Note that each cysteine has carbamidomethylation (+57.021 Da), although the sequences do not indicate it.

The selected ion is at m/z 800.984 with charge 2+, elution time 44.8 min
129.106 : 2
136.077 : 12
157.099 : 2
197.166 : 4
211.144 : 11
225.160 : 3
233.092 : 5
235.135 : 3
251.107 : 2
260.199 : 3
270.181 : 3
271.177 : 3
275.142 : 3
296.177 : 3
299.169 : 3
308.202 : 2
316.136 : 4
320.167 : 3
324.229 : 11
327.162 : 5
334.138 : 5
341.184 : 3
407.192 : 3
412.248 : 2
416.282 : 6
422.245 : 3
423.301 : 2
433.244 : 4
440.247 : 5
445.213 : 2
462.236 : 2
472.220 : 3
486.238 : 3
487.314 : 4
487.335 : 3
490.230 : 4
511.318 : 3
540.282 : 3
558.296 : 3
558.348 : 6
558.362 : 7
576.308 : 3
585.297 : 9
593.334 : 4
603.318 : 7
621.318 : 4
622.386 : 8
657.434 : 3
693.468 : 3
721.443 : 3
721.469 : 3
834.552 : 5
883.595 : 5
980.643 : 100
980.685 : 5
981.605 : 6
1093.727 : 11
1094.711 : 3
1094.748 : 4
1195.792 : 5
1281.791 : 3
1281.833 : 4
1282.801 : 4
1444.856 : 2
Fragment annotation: 136.077 Y immonium | 157.099 b2 | 211.144 internal LP | 260.199 y2 | 270.181 internal GVI | 299.169 internal VAAG | 324.229 internal LPL | 407.192 b4 | 416.282 y4 | 490.230 b5-H2O | 558.362 y6 | 603.318 b6-H2O | 621.318 b6 | 657.434 y7 | 883.595 y9 | 980.643 y10 | 1093.727 y11 | 1281.833 y13 | 1444.856 y14
Interpretation: GVYSTLPLLVAAGVIK 0.99
Formula: C76H129N17O20
Calculated mass: 1599.9600 Da
Matched intensity: 55%
Cleavages seen: 10 of 15
Neutral mass: 1599.953 Da
Residues the ladder does not order: G1-V2, G13-V14, I15-K16

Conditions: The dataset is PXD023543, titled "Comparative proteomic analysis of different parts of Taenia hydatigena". The sample was prepared from Taenia hydatigena. The digest was prepared with trypsin. The instrument in this experiment was TripleTOF 5600.